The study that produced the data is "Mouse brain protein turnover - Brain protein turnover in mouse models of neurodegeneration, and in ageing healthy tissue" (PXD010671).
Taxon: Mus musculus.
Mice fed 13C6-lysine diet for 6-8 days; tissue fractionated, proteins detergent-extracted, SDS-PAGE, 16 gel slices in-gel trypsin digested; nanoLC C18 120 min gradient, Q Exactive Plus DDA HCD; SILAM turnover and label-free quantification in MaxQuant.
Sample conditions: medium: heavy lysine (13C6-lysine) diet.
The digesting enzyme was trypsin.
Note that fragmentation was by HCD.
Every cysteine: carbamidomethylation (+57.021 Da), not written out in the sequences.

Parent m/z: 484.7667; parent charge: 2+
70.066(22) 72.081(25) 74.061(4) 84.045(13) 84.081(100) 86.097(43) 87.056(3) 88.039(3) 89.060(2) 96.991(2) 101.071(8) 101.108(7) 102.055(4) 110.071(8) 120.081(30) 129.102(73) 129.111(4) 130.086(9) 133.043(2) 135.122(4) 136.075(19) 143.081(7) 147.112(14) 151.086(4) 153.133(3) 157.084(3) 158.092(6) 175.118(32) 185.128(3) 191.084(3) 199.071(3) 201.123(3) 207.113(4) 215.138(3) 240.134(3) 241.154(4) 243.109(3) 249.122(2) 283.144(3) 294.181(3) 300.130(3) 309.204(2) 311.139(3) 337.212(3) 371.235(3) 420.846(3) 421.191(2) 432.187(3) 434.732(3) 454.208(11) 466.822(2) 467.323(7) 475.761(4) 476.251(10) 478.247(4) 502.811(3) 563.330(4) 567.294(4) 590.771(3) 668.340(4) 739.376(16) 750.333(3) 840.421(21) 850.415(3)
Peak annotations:
147.11	y1
294.18	y2
454.21	y3
567.29	y4
668.34	y5
739.38	y6
840.42	y7
129.10	y1-H2O
130.09	y1-NH3
101.11	a1
475.76	precursor-H2O²⁺
476.25	precursor-NH3²⁺
421.19	internal LCF
74.06	imm T
84.08	imm K-NH3
86.10	imm L/I
120.08	imm F
133.04	imm C(cam)
Interpretation: KTATLCFK
How sure: firm
Also possible: none close
Molecular formula: C43H73N11O12S
Calculated monoisotopic mass: 967.5161 Da
Precursor mass error: +2.8 ppm
From protein: A-kinase anchor protein 5 (Akap5, D3YVF0)
Protein positions: 31-38
Precursor neutral mass: 967.519 Da